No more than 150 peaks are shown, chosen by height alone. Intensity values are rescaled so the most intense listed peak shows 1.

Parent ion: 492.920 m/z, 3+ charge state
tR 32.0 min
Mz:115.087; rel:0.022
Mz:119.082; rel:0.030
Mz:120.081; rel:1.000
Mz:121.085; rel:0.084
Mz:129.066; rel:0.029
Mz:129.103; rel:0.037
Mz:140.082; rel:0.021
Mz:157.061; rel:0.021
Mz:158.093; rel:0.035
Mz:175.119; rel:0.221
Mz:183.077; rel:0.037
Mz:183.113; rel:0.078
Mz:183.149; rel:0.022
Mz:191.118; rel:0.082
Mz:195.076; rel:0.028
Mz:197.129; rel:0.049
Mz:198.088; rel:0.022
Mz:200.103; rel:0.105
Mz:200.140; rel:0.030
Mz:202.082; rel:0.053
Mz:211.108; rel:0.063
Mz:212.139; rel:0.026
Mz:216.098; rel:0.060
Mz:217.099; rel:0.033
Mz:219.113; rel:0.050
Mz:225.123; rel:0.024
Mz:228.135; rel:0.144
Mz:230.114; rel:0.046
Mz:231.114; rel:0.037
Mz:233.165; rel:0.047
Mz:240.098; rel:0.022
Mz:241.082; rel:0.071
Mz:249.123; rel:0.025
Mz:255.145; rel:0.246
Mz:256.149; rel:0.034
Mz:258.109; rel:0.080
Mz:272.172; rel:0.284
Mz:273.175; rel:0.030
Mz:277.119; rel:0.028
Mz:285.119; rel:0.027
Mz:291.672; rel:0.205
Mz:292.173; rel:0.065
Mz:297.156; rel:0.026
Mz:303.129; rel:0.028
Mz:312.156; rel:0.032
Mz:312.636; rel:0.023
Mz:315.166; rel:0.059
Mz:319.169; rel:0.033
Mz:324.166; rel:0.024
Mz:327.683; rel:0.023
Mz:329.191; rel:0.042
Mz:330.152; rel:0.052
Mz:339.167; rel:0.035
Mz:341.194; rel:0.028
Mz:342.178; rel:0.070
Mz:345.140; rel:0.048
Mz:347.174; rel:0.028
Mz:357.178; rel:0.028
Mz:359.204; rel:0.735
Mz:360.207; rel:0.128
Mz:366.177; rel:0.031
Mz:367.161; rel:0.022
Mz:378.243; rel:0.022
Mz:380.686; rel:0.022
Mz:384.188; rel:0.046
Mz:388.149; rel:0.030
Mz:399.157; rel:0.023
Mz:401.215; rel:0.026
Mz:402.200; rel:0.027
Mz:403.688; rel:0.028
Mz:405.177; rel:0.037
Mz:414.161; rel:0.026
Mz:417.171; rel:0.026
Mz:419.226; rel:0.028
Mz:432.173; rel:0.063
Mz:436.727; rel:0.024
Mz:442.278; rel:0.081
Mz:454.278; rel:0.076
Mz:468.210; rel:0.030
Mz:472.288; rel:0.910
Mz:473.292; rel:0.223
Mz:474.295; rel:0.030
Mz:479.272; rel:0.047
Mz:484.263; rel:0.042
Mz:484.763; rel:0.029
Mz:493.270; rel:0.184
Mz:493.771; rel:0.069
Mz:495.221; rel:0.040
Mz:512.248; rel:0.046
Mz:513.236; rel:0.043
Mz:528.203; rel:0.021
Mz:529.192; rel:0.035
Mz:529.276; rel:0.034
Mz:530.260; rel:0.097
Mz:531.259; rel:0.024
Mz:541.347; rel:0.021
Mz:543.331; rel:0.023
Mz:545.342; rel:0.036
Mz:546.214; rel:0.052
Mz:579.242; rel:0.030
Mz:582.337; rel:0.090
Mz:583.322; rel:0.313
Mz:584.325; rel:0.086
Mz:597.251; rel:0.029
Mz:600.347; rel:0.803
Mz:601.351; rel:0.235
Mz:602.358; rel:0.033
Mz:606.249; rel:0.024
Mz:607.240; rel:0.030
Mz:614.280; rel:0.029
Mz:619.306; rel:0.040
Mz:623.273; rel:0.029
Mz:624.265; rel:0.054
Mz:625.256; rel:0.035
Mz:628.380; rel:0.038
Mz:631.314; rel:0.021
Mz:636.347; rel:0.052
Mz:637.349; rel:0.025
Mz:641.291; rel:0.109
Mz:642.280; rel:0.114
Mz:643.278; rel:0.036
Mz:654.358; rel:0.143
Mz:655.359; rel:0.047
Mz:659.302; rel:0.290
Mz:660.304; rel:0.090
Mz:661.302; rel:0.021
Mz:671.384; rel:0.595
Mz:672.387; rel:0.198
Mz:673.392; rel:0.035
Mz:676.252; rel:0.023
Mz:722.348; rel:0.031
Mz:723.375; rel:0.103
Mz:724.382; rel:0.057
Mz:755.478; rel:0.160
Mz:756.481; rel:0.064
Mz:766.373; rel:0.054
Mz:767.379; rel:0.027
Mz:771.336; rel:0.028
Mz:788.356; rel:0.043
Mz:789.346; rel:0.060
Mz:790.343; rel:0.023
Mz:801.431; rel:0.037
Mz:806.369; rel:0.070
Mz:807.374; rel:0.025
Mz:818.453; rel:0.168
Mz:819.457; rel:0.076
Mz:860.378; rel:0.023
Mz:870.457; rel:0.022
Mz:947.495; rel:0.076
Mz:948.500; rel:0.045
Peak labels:
y(1) +R 175.119
y(2) +P 272.172
y(3) +S 359.204
y(4) +L 472.288
y(5) +Q 600.347
y(6) +A 671.384
y(7) +F 818.453
y(8) +E 947.495
b(2) +LN 228.135
b(3) +S 315.166
b(4) +S 402.200
b(5) +Q 530.260
b(6) +E 659.302
b(7) +F 806.369
y(1)-NH3 158.093
y(2)-NH3 255.145
y(3)-H2O 341.194
y(3)-NH3 342.178
y(4)-H2O 454.278
y(5)-H2O 582.337
y(5)-NH3 583.322
y(5)-H2O²⁺ 291.672
y(6)-NH3 654.358
y(6)-NH3²⁺ 327.683
y(7)-NH3 801.431
y(7)-NH3²⁺ 401.215
y(9)-H2O²⁺ 529.276
b(2)-NH3 211.108
b(3)-H2O 297.156
b(4)-H2O 384.188
b(5)-H2O 512.248
b(5)-NH3 513.236
b(6)-H2O 641.291
b(6)-NH3 642.280
b(7)-H2O 788.356
b(7)-NH3 789.346
b(8)-NH3 860.378
a(2) 200.140
internal-FA-CO 191.118
internal-SQ-H2O 198.088
internal-AQ 200.103
internal-NS 202.082
internal-SQ 216.098
internal-FA 219.113
internal-QE-CO 230.114
internal-QE-H2O 240.098
internal-EF-CO 249.123
internal-QE 258.109
internal-EF 277.119
internal-SSQ-H2O 285.119
internal-SSQ 303.129
internal-SQE 345.140
internal-FAQ 347.174
internal-QEF 405.177
internal-NSSQ 417.171
internal-SSQE 432.173
imm. F 120.081
imm. F+i 121.085
y(2)-NH3+i 256.149
y(2)+i 273.175
y(5)-H2O²⁺+i 292.173
y(3)+i 360.207
y(4)+i 473.292
y(4)+2i 474.295
b(5)+i 531.259
y(5)-NH3+i 584.325
y(5)+i 601.351
y(5)+2i 602.358
b(6)-NH3+i 643.278
y(6)-NH3+i 655.359
b(6)+i 660.304
b(6)+2i 661.302
y(6)+i 672.387
y(6)+2i 673.392
b(7)-NH3+i 790.343
b(7)+i 807.374
y(7)+i 819.457
y(8)+i 948.500
Ranking:
- LNSSQEFAQLSPR - 99%
Modified residues: none
Theoretical neutral mass: 1475.7369 Da
Intensity explained: 77%
Protein match: Transmembrane protease serine 5 (TMPRSS5, Q9H3S3)

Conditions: Source organism: Homo sapiens. Peptides were generated by digestion with trypsin. Acquired with HCD fragmentation.